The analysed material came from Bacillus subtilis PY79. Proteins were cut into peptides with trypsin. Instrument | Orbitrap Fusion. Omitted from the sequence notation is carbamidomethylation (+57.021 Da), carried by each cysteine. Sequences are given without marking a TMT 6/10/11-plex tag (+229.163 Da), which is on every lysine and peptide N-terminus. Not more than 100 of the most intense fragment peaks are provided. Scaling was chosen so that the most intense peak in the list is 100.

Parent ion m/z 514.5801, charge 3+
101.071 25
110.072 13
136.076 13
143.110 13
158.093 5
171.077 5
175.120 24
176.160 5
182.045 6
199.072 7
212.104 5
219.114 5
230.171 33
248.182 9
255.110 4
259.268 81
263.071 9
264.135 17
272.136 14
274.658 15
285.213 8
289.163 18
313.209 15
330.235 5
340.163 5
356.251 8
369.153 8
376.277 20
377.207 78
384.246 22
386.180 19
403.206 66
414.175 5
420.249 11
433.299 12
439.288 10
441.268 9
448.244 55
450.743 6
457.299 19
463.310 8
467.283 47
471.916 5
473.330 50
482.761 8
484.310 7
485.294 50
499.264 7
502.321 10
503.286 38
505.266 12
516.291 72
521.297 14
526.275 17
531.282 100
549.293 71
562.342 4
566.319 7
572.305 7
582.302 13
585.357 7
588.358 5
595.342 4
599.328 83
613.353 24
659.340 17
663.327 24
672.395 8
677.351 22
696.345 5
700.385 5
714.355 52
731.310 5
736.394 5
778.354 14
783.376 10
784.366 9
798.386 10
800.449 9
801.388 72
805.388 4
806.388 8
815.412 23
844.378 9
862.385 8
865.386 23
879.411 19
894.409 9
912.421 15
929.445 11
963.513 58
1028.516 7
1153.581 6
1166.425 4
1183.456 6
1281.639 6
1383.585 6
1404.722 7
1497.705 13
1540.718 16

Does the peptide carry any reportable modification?
Yes, record oxidation on M1 and oxidation on M7.

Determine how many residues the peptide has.
The peptide has 11 residues.

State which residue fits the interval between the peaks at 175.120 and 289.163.
Measured gap 114.043 versus residue mass 114.043: a match to asparagine (N).

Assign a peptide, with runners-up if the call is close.
M(+15.99)ATQSDM(+15.99)LNNR (confidence 0.99)

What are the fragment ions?
101.071 imm. Q | 158.093 y1-17 | 175.120 y1 | 230.171 cleaved tag | 272.136 y2-17 | 289.163 y2 | 377.207 b1 | 384.246 b2-64 | 386.180 y3-17 | 403.206 y3 | 420.249 a2 | 448.244 b2 | 485.294 b3-64 | 499.264 y4-17 | 516.291 y4 | 521.297 a3 | 531.282 b3-18 | 549.293 b3 | 599.328 y5-64 | 613.353 b4-64 | 659.340 b4-18 | 663.327 y5 | 677.351 b4 | 700.385 b5-64 | 714.355 y6-64 | 778.354 y6 | 801.388 y7-64 | 815.412 b6-64 | 862.385 b6-17 | 865.386 y7 | 879.411 b6 | 929.445 y8-64

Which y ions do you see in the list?
y1, y2, y3, y4, y5, y6 and y7.

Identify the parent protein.
Uncharacterized protein YrzQ (yrzQ, C0H461), residues 20 to 30.